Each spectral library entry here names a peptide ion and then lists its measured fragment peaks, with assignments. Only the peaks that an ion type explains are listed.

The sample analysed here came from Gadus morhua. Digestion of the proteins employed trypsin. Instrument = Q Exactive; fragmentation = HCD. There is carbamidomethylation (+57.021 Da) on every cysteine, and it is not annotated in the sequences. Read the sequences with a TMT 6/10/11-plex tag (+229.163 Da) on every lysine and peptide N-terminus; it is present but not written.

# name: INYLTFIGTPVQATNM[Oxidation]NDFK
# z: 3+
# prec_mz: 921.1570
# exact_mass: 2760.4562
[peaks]
1252.710  227 b_9
1234.697  124 b_9-H2O
1185.575  107 y_8
1151.663  267 b_8
1121.575  186 y_8-CH4SO
1114.536  110 y_7
1094.643  335 b_7
1050.539  234 y_7-CH4SO
1013.493  91 y_6
981.559  622 b_6
963.548  242 b_6-H2O
953.561  112 a_6
949.492  172 y_6-CH4SO
899.448  91 y_5
835.449  184 y_5-CH4SO
834.491  629 b_5
816.481  354 b_5-H2O
752.413  222 y_4
733.443  396 b_4
638.370  181 y_3
620.360  358 b_3
523.343  622 y_2
457.296  154 b_2
376.275  732 y_1
343.253  168 b_1
325.186  292 int PVQ
230.170  999 tag ion
199.107  85 int TP
197.128  253 int PV
169.133  328 int PV-CO
136.075  137 Y immonium
120.081  627 F immonium
END
P(correct): 99%

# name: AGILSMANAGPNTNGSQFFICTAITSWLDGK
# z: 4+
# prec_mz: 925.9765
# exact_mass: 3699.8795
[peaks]
1480.766  57 y_11
1326.701  51 b_12
1320.731  43 y_10
1219.686  57 y_9
1148.650  128 y_8
1115.607  427 b_10
1098.581  78 b_10-NH3
1058.586  435 b_9
1035.566  368 y_7
1030.591  47 a_9
1017.555  40 y_7-H2O
987.549  442 b_8
959.551  42 a_8
934.519  333 y_6
873.506  363 b_7
847.485  326 y_5
802.469  306 b_6
784.458  92 b_6-H2O
774.474  53 a_6
671.428  411 b_5
661.408  645 y_4
653.418  190 b_5-H2O
584.396  324 b_4
548.324  866 y_3
471.312  244 b_3
443.317  57 a_3
433.297  999 y_2
376.275  191 y_1
358.228  71 b_2
333.122  73 int CTA
315.112  95 int CTA-H2O
313.150  66 int PNT
301.207  48 b_1
274.118  47 int SW
262.085  38 int CT
244.075  65 int CT-H2O
230.170  213 tag ion
216.098  50 int NT
212.103  70 int PN
186.087  65 int AN
159.091  264 W immonium
133.043  57 C(cam) immonium
120.081  283 F immonium
END
P(correct): 99%

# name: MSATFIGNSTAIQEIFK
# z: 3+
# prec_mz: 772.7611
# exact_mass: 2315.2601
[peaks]
1310.660  79 b_11
1239.623  53 b_10
1221.613  43 b_10-H2O
1138.579  57 b_9
1077.651  72 y_7
1051.544  143 b_8
1006.613  138 y_6
937.501  323 b_7
893.529  317 y_5
880.480  550 b_6
876.501  150 y_5-NH3
875.520  48 y_5-H2O
852.485  50 a_6
767.396  999 b_5
765.471  398 y_4
749.385  141 b_5-H2O
747.459  64 y_4-H2O
739.401  101 a_5
636.428  489 y_3
620.327  409 b_4
602.319  115 b_4-H2O
523.344  937 y_2
519.279  126 b_3
448.242  55 b_2
438.262  61 y_5-H2O^2
376.275  738 y_1
371.192  87 int IQE
361.210  71 b_1
285.155  53 int IGN
259.103  45 int GNS
258.108  125 int QE
242.150  82 int IQ
241.093  42 int GNS-H2O
240.098  52 int QE-H2O
230.170  430 tag ion
230.113  39 int QE-CO
202.082  35 int NS
172.072  58 int GN
120.081  317 F immonium
END
P(correct): 98%